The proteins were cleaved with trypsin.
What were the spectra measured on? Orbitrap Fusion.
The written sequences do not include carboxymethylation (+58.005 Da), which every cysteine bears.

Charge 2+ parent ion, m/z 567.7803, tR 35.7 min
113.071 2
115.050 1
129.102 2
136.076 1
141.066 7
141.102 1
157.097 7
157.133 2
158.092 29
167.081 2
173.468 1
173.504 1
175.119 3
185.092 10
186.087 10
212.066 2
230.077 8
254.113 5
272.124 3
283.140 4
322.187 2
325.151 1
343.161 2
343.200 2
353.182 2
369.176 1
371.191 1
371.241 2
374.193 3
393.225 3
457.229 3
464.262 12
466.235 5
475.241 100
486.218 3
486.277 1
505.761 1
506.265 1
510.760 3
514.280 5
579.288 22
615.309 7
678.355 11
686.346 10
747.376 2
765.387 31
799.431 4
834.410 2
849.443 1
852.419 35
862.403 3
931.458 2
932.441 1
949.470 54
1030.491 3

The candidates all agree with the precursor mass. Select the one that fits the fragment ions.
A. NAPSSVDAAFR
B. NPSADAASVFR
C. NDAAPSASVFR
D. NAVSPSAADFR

A, peptide NAPSSVDAAFR. Counting the matched b and y ions gives 13 for A, 4 for B, 4 for C and 7 for D.

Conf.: 0.99
Labelled peaks:
157.097 → int PS-CO
158.092 → a2
167.081 → int PS-H2O
175.119 → y1
185.092 → int PS
186.087 → b2
254.113 → int PSS-H2O
272.124 → int PSS
283.140 → b3
322.187 → y2
343.161 → int APSS
371.191 → int PSSV
374.193 → y7-H2O++
393.225 → y3
464.262 → y4
466.235 → y9-H2O++
475.241 → y9++
486.218 → int PSSVD
510.760 → y10++
579.288 → y5
678.355 → y6
747.376 → y7-H2O
765.387 → y7
834.410 → y8-H2O
852.419 → y8
931.458 → y9-H2O
932.441 → y9-NH3
949.470 → y9